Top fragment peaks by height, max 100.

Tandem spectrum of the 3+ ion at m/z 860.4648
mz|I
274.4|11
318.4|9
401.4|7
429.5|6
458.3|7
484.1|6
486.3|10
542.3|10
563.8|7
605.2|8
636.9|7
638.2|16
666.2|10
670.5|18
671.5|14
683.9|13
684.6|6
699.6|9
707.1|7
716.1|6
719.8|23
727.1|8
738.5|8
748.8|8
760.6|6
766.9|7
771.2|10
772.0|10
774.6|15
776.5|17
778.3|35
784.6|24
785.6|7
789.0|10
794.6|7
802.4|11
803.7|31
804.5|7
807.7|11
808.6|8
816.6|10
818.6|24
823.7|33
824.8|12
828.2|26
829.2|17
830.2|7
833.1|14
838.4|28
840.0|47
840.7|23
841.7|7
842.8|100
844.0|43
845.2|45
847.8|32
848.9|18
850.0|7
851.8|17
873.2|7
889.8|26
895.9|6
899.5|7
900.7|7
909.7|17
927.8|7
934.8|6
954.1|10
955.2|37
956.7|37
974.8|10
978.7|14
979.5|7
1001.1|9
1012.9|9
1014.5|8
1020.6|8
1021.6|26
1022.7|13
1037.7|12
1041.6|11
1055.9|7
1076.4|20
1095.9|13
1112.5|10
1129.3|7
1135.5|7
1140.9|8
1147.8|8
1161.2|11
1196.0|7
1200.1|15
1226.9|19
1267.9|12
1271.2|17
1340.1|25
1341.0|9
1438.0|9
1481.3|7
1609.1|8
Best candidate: FPAISYADLFQLASVTAIELAGGPK (fairly high, 90%)
Chemical formula: C121H187N27O35; Monoisotopic mass: 2578.3683 Da; Precursor mass error: +1.7 ppm; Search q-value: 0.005
Peak labels: [(542.3, "y6"), (784.6, "y8"), (956.7, "y10"), (978.7, "b9"), (683.9, "b12 2+"), (955.2, "b18 2+"), (838.4, "y9-NH3"), (803.7, "b15-H2O 2+"), (1076.4, "y21 2+ or b20 2+"), (785.6, "y8 13C")]

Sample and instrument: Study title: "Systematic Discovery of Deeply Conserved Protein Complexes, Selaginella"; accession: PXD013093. Sample: Selaginella moellendorffii. Experimental condition: run type: fraction series; material: green tissue; extract: native protein extract, size exclusion chromatography; fraction: SEC fraction 04. enzyme=trypsin. Tandem mass spectra were obtained on Orbitrap Fusion Lumos. Fragments were measured at unit resolution, so match them within 0.5 m/z.